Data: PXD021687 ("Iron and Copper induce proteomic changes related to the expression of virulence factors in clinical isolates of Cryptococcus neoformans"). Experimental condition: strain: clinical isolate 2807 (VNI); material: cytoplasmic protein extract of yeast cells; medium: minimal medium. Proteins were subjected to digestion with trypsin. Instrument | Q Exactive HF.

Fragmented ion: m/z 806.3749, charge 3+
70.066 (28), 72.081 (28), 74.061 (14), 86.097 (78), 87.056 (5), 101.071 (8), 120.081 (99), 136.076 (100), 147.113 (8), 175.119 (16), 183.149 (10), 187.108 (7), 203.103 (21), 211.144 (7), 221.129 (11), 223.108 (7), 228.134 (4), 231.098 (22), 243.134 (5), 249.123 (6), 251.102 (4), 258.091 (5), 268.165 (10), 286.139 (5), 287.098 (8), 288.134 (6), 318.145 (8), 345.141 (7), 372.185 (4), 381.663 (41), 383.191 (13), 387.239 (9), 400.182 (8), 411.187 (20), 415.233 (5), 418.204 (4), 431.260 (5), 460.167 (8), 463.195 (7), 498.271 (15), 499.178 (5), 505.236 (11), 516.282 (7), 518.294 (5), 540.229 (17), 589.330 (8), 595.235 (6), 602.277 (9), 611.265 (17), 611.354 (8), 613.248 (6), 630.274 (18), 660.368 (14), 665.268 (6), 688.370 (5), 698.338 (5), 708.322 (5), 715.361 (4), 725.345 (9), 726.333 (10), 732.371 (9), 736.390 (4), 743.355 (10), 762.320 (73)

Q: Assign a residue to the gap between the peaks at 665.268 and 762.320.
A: The gap equals 97.052 and corresponds to proline (P), which has a residue mass of 97.053.

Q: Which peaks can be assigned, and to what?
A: imm. P = 70.066, a1+ = 74.061, imm. L/I = 86.097, imm. N = 87.056, imm. Q = 101.071, imm. F = 120.081, imm. Y = 136.076, y1+ = 175.119, LP-CO internal = 183.149, a2+ = 203.103, LP internal = 211.144, FT-CO internal = 221.129, SY-CO internal = 223.108, b2+ = 231.098, FT internal = 249.123, SY internal = 251.102, PC(cam) internal = 258.091, PLG internal = 268.165, DGI internal = 286.139, NDG internal = 287.098, b3+ = 345.141, y6++ = 381.663, NDGI internal = 400.182, PLGF internal = 415.233, y3+ = 418.204, b4+ = 460.167, y7++ = 463.195, b5-H2O+ = 499.178, y4+ = 505.236, PLGFT internal = 516.282, a6+ = 602.277, b6-NH3+ = 613.248, b6+ = 630.274, y5+ = 665.268, a7+ = 715.361, b7-H2O+ = 725.345, b7-NH3+ = 726.333, b7+ = 743.355, y6+ = 762.320

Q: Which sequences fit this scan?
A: TENDGILPLGFTFSYPC(cam)SQDR (99%)